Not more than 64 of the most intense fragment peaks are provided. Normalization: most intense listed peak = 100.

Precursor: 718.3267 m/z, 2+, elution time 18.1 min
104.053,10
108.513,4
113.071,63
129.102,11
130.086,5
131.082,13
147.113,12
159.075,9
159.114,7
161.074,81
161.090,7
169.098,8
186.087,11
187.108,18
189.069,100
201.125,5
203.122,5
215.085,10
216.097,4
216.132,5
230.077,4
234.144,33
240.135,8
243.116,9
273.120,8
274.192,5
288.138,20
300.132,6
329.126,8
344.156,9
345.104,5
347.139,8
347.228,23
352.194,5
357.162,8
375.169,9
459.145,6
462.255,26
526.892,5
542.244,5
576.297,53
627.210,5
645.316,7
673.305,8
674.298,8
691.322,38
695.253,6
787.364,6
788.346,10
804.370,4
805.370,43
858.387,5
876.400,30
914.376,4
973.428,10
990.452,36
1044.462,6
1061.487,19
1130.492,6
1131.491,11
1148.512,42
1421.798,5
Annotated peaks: y1 +K at 147.113, y2 +S at 234.144, y3 +L at 347.228, y4 +D at 462.255, y5 +N at 576.297, y6 +N(+0.98) at 691.322, y7 +N at 805.370, y8 +A at 876.400, y9 +N at 990.452, y10 +A at 1061.487, y11 +S at 1148.512, b2 +GM at 189.069, b3 +V at 288.138, b4 +S at 375.169, y1-H2O at 129.102, y1-NH3 at 130.086, y2-H2O at 216.132, y6-H2O at 673.305, y6-NH3 at 674.298, y7-H2O at 787.364, y7-NH3 at 788.346, y8-H2O at 858.387, y9-NH3 at 973.428, y10-NH3 at 1044.462, y11-H2O at 1130.492, y11-NH3 at 1131.491, b4-H2O at 357.162, b6-H2O at 542.244, a2 at 161.074, internal SA-CO at 131.082, internal SA at 159.075, internal VS-CO at 159.114, internal VS-H2O at 169.098, internal AN at 186.087, internal VS at 187.108, internal NN(+0.98) at 230.077, internal SAN at 273.120, internal NAN at 300.132, internal SANA at 344.156, internal N(+0.98)ND at 345.104, internal NN(+0.98)ND at 459.145, imm M at 104.053
ID: GMVSANANN(+0.98)NDLSK, 80%; GMVSANANNN(+0.98)DLSK, 15%
Positional isomers that this scan does not fully resolve.

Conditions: The study's record names Vibrio anguillarum and Elsinorevirus NO16. Digestion: trypsin. The fragmentation method was HCD, and the measurements were made on Orbitrap Exploris 240.